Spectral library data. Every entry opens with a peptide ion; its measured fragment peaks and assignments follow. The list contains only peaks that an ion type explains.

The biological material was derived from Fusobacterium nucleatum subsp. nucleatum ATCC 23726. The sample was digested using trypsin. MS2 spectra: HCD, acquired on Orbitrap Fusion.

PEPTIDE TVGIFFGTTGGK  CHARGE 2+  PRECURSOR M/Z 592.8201
984.516, 22 <y10>
966.505, 3 <y10-H2O>
927.494, 2 <y9>
814.411, 28 <y8>
796.400, 3 <y8-H2O>
667.342, 23 <y7>
649.332, 3 <y7-H2O>
520.274, 25 <y6>
502.263, 4 <y6-H2O>
484.253, 1 <y10-NH3^2+>
463.252, 8 <y5>
445.242, 1 <y5-H2O>
371.230, 1 <b4>
362.204, 18 <y4>
352.166, 2 <int(FFG)>
344.194, 2 <y4-H2O>
343.235, 5 <a4>
318.182, 5 <int(GIF)>
306.146, 1 <int(FGT)>
295.145, 3 <int(FF)>
288.135, 2 <int(FGT-H2O)>
267.150, 5 <int(FF-CO)>
261.157, 12 <y3>
258.145, 29 <b3>
240.135, 2 <b3-H2O>
205.098, 1 <int(FG)>
204.135, 4 <y2>
201.124, 26 <b2>
186.124, 1 <y2-H2O>
173.129, 100 <a2>
171.113, 2 <int(GI)>
159.077, 1 <int(GT)>
147.113, 3 <y1>
143.118, 8 <int(GI-CO)>
130.086, 2 <y1-NH3>
129.102, 7 <y1-H2O>
120.081, 13 <immonium F>
Confidence: very strong

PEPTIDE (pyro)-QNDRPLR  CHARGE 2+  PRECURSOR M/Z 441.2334
707.350, 10 <b6>
679.352, 42 <a6>
639.357, 11 <y5-NH3>
594.263, 7 <b5>
524.330, 10 <y4-NH3>
497.211, 47 <b4>
480.184, 15 <b4-NH3>
469.215, 11 <a4>
432.721, 6 <precursor-NH3^2+>
385.256, 100 <y3>
368.230, 13 <y3-NH3>
367.246, 10 <y3-H2O>
341.110, 9 <b3>
323.099, 9 <b3-H2O>
288.203, 14 <y2>
271.182, 69 <y4^2+>
262.669, 9 <y4-NH3^2+>
226.083, 14 <b2>
175.119, 84 <y1>
158.093, 20 <y1-NH3>
112.087, 17 <immonium R-NH3>
Confidence: very strong

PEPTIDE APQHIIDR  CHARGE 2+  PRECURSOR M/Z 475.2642
878.485, 6 <y7>
781.433, 40 <y6>
764.408, 16 <y6-NH3>
763.422, 6 <y6-H2O>
653.374, 100 <y5>
636.350, 5 <y5-NH3>
516.315, 73 <y4>
479.262, 11 <int(HIID)>
439.747, 27 <y7^2+>
434.216, 5 <b4>
403.231, 42 <y3>
382.708, 17 <y6-NH3^2+>
382.215, 21 <y6-H2O^2+>
379.210, 5 <int(QHI)>
364.235, 10 <int(HII)>
363.178, 9 <int(PQH)>
327.191, 36 <y5^2+>
290.147, 13 <y2>
279.146, 11 <b3-H2O>
273.120, 8 <y2-NH3>
266.125, 5 <int(QH)>
251.151, 23 <int(HI)>
226.119, 36 <int(PQ)>
223.156, 17 <int(HI-CO)>
198.124, 12 <int(PQ-CO)>
175.119, 73 <y1>
169.097, 16 <b2>
158.093, 5 <y1-NH3>
141.102, 28 <a2>
110.071, 38 <immonium H>
101.071, 16 <immonium Q>
Confidence: very strong

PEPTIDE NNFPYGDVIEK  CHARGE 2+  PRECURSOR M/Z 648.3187
1067.540, 10 <y9>
920.475, 74 <y8>
823.419, 35 <y7>
660.359, 25 <y6>
645.326, 15 <int(PYGDVI)>
532.242, 38 <int(PYGDV)>
488.309, 14 <y4>
460.742, 19 <y8^2+>
435.188, 7 <int(YGDV)>
433.173, 55 <int(PYGD)>
389.241, 17 <y3>
376.163, 29 <b3>
359.136, 20 <b3-NH3>
336.120, 9 <int(YGD)>
318.146, 8 <int(PYG)>
276.156, 14 <y2>
272.125, 10 <int(GDV)>
261.124, 9 <int(PY)>
258.146, 12 <y2-H2O>
243.135, 5 <int(IE)>
233.129, 15 <int(PY-CO)>
229.094, 100 <b2>
215.139, 9 <int(IE-CO)>
212.067, 50 <b2-NH3>
201.099, 15 <a2>
147.113, 17 <y1>
136.076, 37 <immonium Y>
130.086, 9 <y1-NH3>
129.102, 17 <y1-H2O>
120.081, 34 <immonium F>
Confidence: very strong